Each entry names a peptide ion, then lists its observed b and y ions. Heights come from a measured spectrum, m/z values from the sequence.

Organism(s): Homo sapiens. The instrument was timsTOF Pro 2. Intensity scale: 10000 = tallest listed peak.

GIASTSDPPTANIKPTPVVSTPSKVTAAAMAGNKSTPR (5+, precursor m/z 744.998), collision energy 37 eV
[242.1499, 3333] [b3] [272.1717, 8667] [y2]
[329.1819, 1333] [b4] [373.2194, 1466] [y3]
[380.2090, 3467] [y7++] [415.7276, 6934] [y8++]
[430.2296, 2932] [b5] [460.2514, 3867] [y4]
[481.2478, 1333] [y9++] [516.7664, 1466] [y10++]
[587.8035, 3733] [y12++] [588.3464, 3201] [y5]
[632.2886, 1466] [b7] [638.3273, 3733] [y13++]
[687.8616, 3601] [y14++] [702.3893, 1333] [y6]
[751.9090, 3733] [y15++] [759.4108, 6934] [y7]
[776.4043, 8535] [b16++] [795.4250, 1333] [y16++]
[830.4479, 1600] [y8] [843.9514, 1866] [y17++]
[894.4753, 3066] [y18++] [937.9913, 6802] [y19++]
[961.4884, 3601] [y9] [987.5255, 5469] [y20++]
[1032.5255, 1866] [y10] [1085.5861, 4666] [y22++]
[1103.5626, 10000] [y11] [1174.5997, 6001] [y12]
[1248.6837, 1333] [y25++] [1275.6473, 1600] [y13]
[1374.7158, 1333] [y14]

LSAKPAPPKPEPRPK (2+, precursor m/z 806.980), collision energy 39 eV
[400.2554, 1466] [b4] [400.2667, 10000] [y3]
[497.3082, 8135] [b5] [497.3195, 1333] [y4]
[568.3453, 4934] [b6] [626.3621, 1466] [y5]
[665.3981, 3201] [b7] [723.4148, 5732] [y6]
[890.5458, 7598] [b9] [948.5625, 5864] [y8]
[1045.6152, 3467] [y9] [1116.6411, 2800] [b11]
[1116.6525, 3201] [y10] [1213.6940, 3733] [b12]
[1213.7052, 6133] [y11]

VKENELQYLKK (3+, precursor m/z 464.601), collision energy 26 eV
[275.2078, 7202] [y2] [276.1812, 4268] [y4++]
[357.1951, 6533] [b6++] [357.2133, 6533] [b3]
[388.2918, 1466] [y3] [471.2562, 6001] [b4]
[502.7560, 6001] [b8++] [551.3552, 5068] [y4]
[582.8166, 1466] [y9++] [600.2988, 8398] [b5]
[646.8641, 9868] [y10++] [679.4138, 5200] [y5]
[713.3828, 1333] [b6] [792.4978, 10000] [y6]
[841.4414, 1733] [b7] [921.5404, 1466] [y7]
[1035.5834, 1466] [y8]